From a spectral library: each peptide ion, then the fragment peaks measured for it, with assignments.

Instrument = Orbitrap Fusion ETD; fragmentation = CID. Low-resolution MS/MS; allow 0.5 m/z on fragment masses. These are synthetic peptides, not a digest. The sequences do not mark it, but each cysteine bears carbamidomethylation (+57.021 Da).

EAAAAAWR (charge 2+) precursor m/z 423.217
125.17 -> I=1
155.17 -> I=1
173.14 -> I=7 a2
175.14 -> I=10 y1
183.10 -> I=5 b2-H2O
201.17 -> I=19 b2
209.20 -> I=1
211.15 -> I=3
229.13 -> I=3
254.15 -> I=7 b3-H2O
268.17 -> I=1
272.15 -> I=1
288.21 -> I=2
297.19 -> I=1
309.33 -> I=13
314.36 -> I=4
323.28 -> I=2 y6++
325.14 -> I=7 b4-H2O
326.16 -> I=2
329.21 -> I=2
357.85 -> I=1
359.22 -> I=5
361.23 -> I=27 y2
362.26 -> I=5 y2 iso1
366.72 -> I=2
368.27 -> I=3
380.29 -> I=1
391.18 -> I=2
396.14 -> I=27 b5-H2O
397.13 -> I=5 b5-H2O iso1
398.27 -> I=2
402.33 -> I=2
405.39 -> I=9
413.62 -> I=2
414.41 -> I=100 precursor-H2O++
416.37 -> I=3
417.47 -> I=3
430.31 -> I=7
431.25 -> I=2
432.30 -> I=26 y3
433.26 -> I=6 y3 iso1
467.22 -> I=21 b6-H2O
468.20 -> I=5 b6-H2O iso1
469.25 -> I=2
487.35 -> I=2
503.33 -> I=6 y4
504.31 -> I=2 y4 iso1
517.37 -> I=6
518.37 -> I=1
560.25 -> I=2
574.36 -> I=15 y5
575.30 -> I=4 y5 iso1
586.35 -> I=2
617.33 -> I=12
618.33 -> I=4
627.37 -> I=2
631.34 -> I=3
645.39 -> I=44 y6
646.37 -> I=12 y6 iso1
653.38 -> I=8 b7-H2O
654.30 -> I=3 b7-H2O iso1
732.44 -> I=7
733.47 -> I=3
742.37 -> I=1
Reliability: secure

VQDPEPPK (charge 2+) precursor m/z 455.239
175.18 -> I=4
211.21 -> I=5 b2-NH3
228.18 -> I=13 b2
235.14 -> I=4
244.20 -> I=6 y2
314.70 -> I=4
326.17 -> I=3 b3-NH3
341.25 -> I=10 y3
343.22 -> I=13 b3
354.17 -> I=3
363.06 -> I=8
378.23 -> I=4
384.33 -> I=4
386.26 -> I=10
390.45 -> I=4
395.40 -> I=4
396.49 -> I=3
397.39 -> I=5
398.52 -> I=3
405.99 -> I=8 y7++
406.95 -> I=3
409.46 -> I=4
411.30 -> I=5
412.52 -> I=5
415.64 -> I=3
417.64 -> I=4
418.50 -> I=5
419.43 -> I=7
423.10 -> I=7
424.00 -> I=4
425.06 -> I=6
425.93 -> I=3
427.08 -> I=9
427.99 -> I=7
429.23 -> I=5
430.53 -> I=4
431.46 -> I=3
432.55 -> I=7
433.55 -> I=14
434.51 -> I=7
435.48 -> I=6
436.55 -> I=7
437.39 -> I=23
438.28 -> I=18
439.46 -> I=12
440.36 -> I=16 b4
441.26 -> I=7
442.89 -> I=11
443.71 -> I=16
444.66 -> I=8
445.93 -> I=100 precursor-H2O++
446.88 -> I=54
448.83 -> I=22
449.62 -> I=8
472.46 -> I=4
557.27 -> I=3
567.36 -> I=19 y5
568.37 -> I=7 y5 iso1
569.30 -> I=8 b5
666.31 -> I=5 b6
674.38 -> I=5
682.37 -> I=39 y6
683.38 -> I=14 y6 iso1
771.47 -> I=4
Reliability: secure

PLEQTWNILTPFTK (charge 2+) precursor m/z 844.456
468.19 -> I=14 b4
492.40 -> I=64 y4
493.34 -> I=25 y4 iso1
552.39 -> I=11 b5-NH3
566.28 -> I=12
593.29 -> I=55 y5
594.33 -> I=21 y5 iso1
599.32 -> I=12
618.01 -> I=12
698.45 -> I=10
706.42 -> I=31 y6
712.51 -> I=16
714.57 -> I=12
716.49 -> I=17
731.40 -> I=13
755.46 -> I=16 b6
756.45 -> I=10
759.46 -> I=13
760.56 -> I=10
771.53 -> I=11
775.31 -> I=10
780.32 -> I=22
781.26 -> I=17
788.30 -> I=20
789.47 -> I=16
791.44 -> I=14
795.07 -> I=11
796.40 -> I=11
799.13 -> I=11
800.53 -> I=20
801.36 -> I=30
802.18 -> I=16
803.16 -> I=13
808.47 -> I=14
809.49 -> I=13
810.45 -> I=10
813.11 -> I=23
816.52 -> I=20
817.52 -> I=21
820.68 -> I=10
821.75 -> I=15
822.61 -> I=33
823.37 -> I=30
826.56 -> I=100
827.45 -> I=69
828.47 -> I=17
830.10 -> I=14
835.74 -> I=91 precursor-H2O++
836.60 -> I=24
933.70 -> I=17 y8
982.52 -> I=25 b8
983.56 -> I=14 b8 iso1
1078.60 -> I=17 b9-NH3
1095.56 -> I=17 b9
1119.70 -> I=22 y9
1120.65 -> I=18 y9 iso1
1178.66 -> I=17 b10-H2O
1179.70 -> I=23 b10-NH3
1180.62 -> I=14 b10-NH3 iso1
1196.67 -> I=35 b10
1197.72 -> I=17 b10 iso1
1221.67 -> I=12
1348.85 -> I=11 y11
1478.84 -> I=10
Reliability: secure

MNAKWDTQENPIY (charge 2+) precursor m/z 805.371
317.20 -> I=6 b3
392.17 -> I=36 y3
393.20 -> I=6 y3 iso1
445.33 -> I=6 b4
506.30 -> I=17 y4
601.45 -> I=6
609.86 -> I=14 b10++
631.31 -> I=11 b5
635.35 -> I=10 y5
640.49 -> I=7
641.47 -> I=9
649.55 -> I=20
650.32 -> I=6
655.43 -> I=8
658.45 -> I=45 b11++
659.38 -> I=7
683.44 -> I=8
692.52 -> I=11
697.51 -> I=21
700.79 -> I=42
701.40 -> I=34
706.10 -> I=88
706.98 -> I=21
714.99 -> I=100 b12++
715.79 -> I=6
730.50 -> I=7
741.43 -> I=18
746.40 -> I=22 b6
747.45 -> I=13 b6 iso1
752.21 -> I=5
760.48 -> I=6
761.46 -> I=10
763.43 -> I=17 y6
764.33 -> I=7 y6 iso1
765.18 -> I=7
769.49 -> I=8
773.13 -> I=20
774.05 -> I=23
775.02 -> I=9
777.16 -> I=11
778.03 -> I=8
781.14 -> I=7
783.07 -> I=22
783.90 -> I=16
787.21 -> I=37
788.11 -> I=35
789.29 -> I=7
790.65 -> I=10
796.17 -> I=65 precursor-H2O++
796.96 -> I=42
847.42 -> I=13 b7
864.42 -> I=15 y7
975.42 -> I=23 b8
976.42 -> I=10 b8 iso1
1104.48 -> I=34 b9
1105.46 -> I=16 b9 iso1
1107.56 -> I=7
1165.51 -> I=11 y9
1166.62 -> I=6 y9 iso1
1201.53 -> I=11 b10-NH3
1218.50 -> I=83 b10
1219.46 -> I=40 b10 iso1
1293.52 -> I=6 y10
1364.70 -> I=6 y11
Reliability: secure